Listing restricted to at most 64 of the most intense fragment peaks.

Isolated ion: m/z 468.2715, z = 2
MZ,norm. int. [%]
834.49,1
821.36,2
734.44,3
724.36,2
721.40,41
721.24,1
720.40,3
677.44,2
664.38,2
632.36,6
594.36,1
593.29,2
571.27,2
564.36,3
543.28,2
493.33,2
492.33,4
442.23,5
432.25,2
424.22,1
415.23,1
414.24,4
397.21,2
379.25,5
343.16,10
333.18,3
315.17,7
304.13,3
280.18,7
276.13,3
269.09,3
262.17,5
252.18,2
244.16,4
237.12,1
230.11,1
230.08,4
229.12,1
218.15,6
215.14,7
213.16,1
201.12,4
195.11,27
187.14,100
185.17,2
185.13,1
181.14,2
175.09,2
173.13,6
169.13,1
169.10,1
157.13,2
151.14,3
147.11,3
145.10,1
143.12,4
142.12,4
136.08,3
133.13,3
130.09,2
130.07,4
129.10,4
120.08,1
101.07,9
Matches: {"TIGGDLVEK[Label:2H(4)]": "very strong"}
Cleavages seen: 7 of 8
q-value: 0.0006
Source protein: Phenylalanine--tRNA ligase, mitochondrial (FARS2, O95363)
Measured neutral mass: 934.528 Da
Matched peaks: 133.13 y1-18 | 151.14 y1 | 185.17 internal LV-28 | 187.14 a2 | 201.12 internal DL-28 | 213.16 internal LV | 215.14 b2 | 229.12 internal DL | 230.08 internal GGD | 244.16 a3 | 262.17 y2-18 | 280.18 y2 | 343.16 internal IGGD | 379.25 y3 | 492.33 y4 | 664.38 y6 | 721.40 y7 | 834.49 y8

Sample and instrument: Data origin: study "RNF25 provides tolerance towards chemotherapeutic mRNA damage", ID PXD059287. The sample comes from Homo sapiens. Recorded for this sample: strain: HAP1; material: cells; dose: 5 µM; time: 4 hours; extract: diGly (ubiquitin remnant) peptide enrichment. The digest was prepared with trypsin. Which instrument and fragmentation? Q Exactive Plus and HCD.